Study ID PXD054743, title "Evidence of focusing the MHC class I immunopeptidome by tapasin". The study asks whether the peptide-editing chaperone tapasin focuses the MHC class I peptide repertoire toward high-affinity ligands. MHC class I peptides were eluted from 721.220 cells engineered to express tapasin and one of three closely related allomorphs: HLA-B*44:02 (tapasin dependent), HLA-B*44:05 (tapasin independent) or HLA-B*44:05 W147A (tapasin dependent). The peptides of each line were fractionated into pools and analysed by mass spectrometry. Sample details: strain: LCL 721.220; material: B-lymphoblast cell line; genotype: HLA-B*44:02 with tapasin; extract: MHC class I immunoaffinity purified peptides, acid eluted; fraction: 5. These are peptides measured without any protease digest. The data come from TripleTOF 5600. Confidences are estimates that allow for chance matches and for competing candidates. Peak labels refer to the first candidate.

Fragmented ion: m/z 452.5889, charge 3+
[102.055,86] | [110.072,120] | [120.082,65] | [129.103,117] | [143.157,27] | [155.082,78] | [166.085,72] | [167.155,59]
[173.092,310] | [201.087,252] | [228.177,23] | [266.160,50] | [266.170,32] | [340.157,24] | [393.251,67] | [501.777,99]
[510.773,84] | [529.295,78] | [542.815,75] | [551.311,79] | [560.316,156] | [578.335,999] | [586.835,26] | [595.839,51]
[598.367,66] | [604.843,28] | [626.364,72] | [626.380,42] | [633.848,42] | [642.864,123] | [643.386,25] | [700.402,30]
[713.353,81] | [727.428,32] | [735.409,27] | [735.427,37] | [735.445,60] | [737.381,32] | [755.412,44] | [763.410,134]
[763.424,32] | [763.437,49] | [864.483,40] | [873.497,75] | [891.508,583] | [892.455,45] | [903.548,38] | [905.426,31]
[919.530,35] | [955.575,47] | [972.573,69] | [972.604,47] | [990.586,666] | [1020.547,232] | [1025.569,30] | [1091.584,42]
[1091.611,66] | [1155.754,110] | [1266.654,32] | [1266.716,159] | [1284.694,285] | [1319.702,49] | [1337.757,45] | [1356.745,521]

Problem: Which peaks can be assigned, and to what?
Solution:
E immonium: 102.055
H immonium: 110.072
F immonium: 120.082
y1: 166.085
a2: 173.092
b2: 201.087
internal HK: 266.160
y3: 393.251
y9(2+): 542.815
y10(2+): 578.335
b11-18(2+): 586.835
b11(2+): 595.839
y5-17: 626.364
y11-18(2+): 633.848
y11(2+): 642.864
y5: 643.386
y6: 700.402
b7: 713.353
y8: 955.575
b10: 1091.584
y11-18: 1266.716
y11: 1284.694

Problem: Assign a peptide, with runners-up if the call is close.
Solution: AEAERVGLHKVF (high, 99%)